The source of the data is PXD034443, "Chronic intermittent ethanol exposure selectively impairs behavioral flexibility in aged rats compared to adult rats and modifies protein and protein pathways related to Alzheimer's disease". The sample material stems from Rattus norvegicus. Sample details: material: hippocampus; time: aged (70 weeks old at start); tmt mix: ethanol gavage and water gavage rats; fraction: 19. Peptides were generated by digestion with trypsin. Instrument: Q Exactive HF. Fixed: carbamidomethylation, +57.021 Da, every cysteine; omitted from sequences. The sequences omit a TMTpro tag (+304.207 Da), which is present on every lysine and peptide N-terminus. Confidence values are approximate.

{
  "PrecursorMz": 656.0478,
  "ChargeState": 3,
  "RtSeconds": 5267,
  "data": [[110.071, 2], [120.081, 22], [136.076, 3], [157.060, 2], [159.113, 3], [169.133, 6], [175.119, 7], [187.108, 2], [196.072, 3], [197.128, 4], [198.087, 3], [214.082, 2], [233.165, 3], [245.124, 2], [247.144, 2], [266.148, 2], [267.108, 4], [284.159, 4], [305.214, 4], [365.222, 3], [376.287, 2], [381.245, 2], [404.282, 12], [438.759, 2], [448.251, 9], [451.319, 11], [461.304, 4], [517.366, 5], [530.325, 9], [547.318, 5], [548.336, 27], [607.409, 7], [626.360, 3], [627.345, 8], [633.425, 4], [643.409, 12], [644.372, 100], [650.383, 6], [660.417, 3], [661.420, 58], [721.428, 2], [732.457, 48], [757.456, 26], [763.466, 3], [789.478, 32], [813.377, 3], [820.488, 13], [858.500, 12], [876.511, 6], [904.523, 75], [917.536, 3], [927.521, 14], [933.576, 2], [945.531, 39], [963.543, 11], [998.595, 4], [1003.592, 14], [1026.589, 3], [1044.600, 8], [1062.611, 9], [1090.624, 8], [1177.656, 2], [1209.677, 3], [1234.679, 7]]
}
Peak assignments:
175.119  y1
448.251  y4
547.318  y5
644.372  y6
757.456  y7
904.523  y8
1003.592  y9
1090.624  y10
1177.656  y11
1234.679  y12
404.282  b1
461.304  b2
548.336  b3
661.420  b4
732.457  b5
789.478  b6
876.511  b7
963.543  b8
1062.611  b9
1209.677  b10
245.124  y2-NH3
626.360  y6-H2O
627.345  y6-NH3
530.325  b3-H2O
643.409  b4-H2O
858.500  b7-H2O
945.531  b8-H2O
1044.600  b9-H2O
376.287  a1
633.425  a4
159.113  int(SV-CO)
169.133  int(PV-CO)
187.108  int(SV)
197.128  int(PV)
247.144  int(VF)
266.148  int(PVS-H2O)
284.159  int(PVS)
120.081  imm F
305.214  whole tag
Best hit: VGSLAGSSVFLPVSVSR
Est. probability: 99%
Modified residues: only the fixed ones
Monoisotopic mass: 1965.1220 Da
Mass error: -0.2 ppm
Share of listed intensity explained: 85%
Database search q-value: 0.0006
Taxon: Rattus norvegicus
Measured neutral mass: 1965.122 Da